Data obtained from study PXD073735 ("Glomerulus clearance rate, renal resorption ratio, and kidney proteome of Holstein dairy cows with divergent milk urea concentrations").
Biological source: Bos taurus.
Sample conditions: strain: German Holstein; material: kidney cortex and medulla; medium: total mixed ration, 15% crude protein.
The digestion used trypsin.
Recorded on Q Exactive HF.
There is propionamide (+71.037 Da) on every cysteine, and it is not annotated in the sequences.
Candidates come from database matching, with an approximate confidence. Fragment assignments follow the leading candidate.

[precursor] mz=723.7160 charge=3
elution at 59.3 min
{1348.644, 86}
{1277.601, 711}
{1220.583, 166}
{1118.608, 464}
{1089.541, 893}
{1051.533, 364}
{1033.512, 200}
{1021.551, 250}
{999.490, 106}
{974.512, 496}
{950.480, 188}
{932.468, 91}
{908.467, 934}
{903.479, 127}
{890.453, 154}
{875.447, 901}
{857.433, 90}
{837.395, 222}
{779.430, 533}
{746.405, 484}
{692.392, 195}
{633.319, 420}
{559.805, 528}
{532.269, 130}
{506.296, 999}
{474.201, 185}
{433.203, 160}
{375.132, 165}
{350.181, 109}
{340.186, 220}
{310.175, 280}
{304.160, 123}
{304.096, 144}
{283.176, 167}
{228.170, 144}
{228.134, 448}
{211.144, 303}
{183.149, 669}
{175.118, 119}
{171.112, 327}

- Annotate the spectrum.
  y2 at 310.175, y4 at 506.296, y6 at 692.392, y7 at 779.430, y8 at 908.467, y9 at 1021.551, y10 at 1118.608, y10^2 at 559.805, b2 at 228.170, b7 at 837.395, b8 at 950.480, b9 at 1051.533, y8-H2O at 890.453, b2-NH3 at 211.144, b8-H2O at 932.468, b9-H2O at 1033.512, internal PIE at 340.186

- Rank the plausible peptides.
  VKTYTDELTPIESSVPVYK
Confidence in the match: 0.99
Likely co-fragmented peptide: VAGMDVELTVEER [z=2] - b2 at 171.112, y1 at 175.118, b3 at 228.134, y2 at 304.160, y3 at 433.203, b5 at 474.201, y4 at 532.269, y5 at 633.319, y6 at 746.405, y7 at 875.447, y8 at 974.512, y9 at 1089.541, y10 at 1220.583, y11 at 1277.601, y12 at 1348.644